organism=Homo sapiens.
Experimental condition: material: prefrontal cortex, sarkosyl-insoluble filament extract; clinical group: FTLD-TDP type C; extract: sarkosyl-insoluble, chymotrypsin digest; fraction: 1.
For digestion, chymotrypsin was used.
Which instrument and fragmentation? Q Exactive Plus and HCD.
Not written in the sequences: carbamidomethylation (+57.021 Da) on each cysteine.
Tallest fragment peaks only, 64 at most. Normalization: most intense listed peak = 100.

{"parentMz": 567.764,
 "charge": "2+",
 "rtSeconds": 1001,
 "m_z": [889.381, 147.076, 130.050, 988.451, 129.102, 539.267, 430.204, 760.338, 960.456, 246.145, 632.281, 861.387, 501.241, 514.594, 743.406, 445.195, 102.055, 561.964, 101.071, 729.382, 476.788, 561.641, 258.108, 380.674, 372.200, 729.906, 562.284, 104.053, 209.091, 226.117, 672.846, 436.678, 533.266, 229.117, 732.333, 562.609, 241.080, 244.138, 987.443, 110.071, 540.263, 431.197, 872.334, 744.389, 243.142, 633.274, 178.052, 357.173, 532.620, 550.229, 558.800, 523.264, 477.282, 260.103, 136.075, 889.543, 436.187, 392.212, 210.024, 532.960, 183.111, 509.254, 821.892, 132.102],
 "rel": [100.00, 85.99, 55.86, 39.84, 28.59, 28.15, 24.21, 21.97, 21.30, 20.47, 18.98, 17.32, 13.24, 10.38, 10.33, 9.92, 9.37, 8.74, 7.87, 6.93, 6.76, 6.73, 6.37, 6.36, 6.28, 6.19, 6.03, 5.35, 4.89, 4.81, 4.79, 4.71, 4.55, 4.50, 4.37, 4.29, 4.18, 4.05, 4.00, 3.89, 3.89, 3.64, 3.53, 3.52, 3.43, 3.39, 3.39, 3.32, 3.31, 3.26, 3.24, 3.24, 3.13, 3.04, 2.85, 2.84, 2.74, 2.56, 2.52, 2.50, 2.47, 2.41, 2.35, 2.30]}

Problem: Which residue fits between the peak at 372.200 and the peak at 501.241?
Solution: Delta = 129.041; match: glutamate (E) (residue mass 129.043).

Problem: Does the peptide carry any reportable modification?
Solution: Negative.

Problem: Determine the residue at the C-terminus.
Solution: Q, glutamine.

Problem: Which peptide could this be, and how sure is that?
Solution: SRQEMQEVQ, 0.99

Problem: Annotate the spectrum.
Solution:
immonium Q 101.071
immonium E 102.055
immonium M 104.053
y1-NH3 130.050
y1 147.076
y2-NH3 229.117
b2 244.138
y2 246.145
int QE 258.108
y3-H2O 357.173
b3 372.200
b6^2 380.674
b7-H2O^2 436.187
b7-NH3^2 436.678
b7^2 445.195
b4 501.241
b5 632.281
b6 760.338
a7 861.387
b7 889.381
a8 960.456
b8 988.451

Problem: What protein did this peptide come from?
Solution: Heterogeneous nuclear ribonucleoproteins A2/B1 (HNRNPA2B1, P22626), residues 189 to 197.

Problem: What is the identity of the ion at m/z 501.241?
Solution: m/z 501.241 = b4; the first 4 residues (SRQE), charge 1+.

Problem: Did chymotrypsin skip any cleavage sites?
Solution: None were missed.